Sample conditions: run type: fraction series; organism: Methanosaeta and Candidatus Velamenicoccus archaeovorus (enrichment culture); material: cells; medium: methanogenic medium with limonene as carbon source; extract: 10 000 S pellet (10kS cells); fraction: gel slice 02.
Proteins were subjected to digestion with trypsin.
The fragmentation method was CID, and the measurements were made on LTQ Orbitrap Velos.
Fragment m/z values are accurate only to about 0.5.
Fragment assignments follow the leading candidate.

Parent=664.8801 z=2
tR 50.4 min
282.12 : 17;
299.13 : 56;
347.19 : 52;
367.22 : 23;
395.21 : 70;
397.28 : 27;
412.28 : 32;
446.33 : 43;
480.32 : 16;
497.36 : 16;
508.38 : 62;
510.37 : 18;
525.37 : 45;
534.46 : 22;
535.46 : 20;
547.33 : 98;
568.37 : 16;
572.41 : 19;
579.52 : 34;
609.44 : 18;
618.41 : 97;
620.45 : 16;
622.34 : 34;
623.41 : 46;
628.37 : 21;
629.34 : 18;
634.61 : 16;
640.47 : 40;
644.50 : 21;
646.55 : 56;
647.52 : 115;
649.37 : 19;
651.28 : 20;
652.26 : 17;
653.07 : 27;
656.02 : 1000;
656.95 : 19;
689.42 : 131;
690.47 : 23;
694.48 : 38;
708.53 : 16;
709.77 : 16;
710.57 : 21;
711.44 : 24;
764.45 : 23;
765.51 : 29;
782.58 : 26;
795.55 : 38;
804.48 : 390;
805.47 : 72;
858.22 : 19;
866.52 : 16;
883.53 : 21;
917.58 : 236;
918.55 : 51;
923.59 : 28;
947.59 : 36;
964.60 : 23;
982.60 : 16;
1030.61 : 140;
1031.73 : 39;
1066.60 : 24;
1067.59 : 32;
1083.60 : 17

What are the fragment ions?
347.19 [y3] | 446.33 [y4] | 547.33 [y5] | 618.41 [y6] | 689.42 [y7] | 804.48 [y8] | 917.58 [y9] | 1030.61 [y10] | 299.13 [b3] | 412.28 [b4] | 525.37 [b5] | 640.47 [b6] | 711.44 [b7] | 782.58 [b8] | 883.53 [b9] | 982.60 [b10] | 1083.60 [b11] | 395.21 [b4-NH3] | 508.38 [b5-NH3] | 622.34 [b6-H2O] | 623.41 [b6-NH3] | 694.48 [b7-NH3] | 764.45 [b8-H2O] | 765.51 [b8-NH3] | 964.60 [b10-H2O] | 1066.60 [b11-NH3] | 656.02 [parent-H2O^2] | 690.47 [y7 isotope] | 805.47 [y8 isotope] | 918.55 [y9 isotope] | 1031.73 [y10 isotope]

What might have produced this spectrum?
QGLLLDAATVTAR
Certainty: 0.99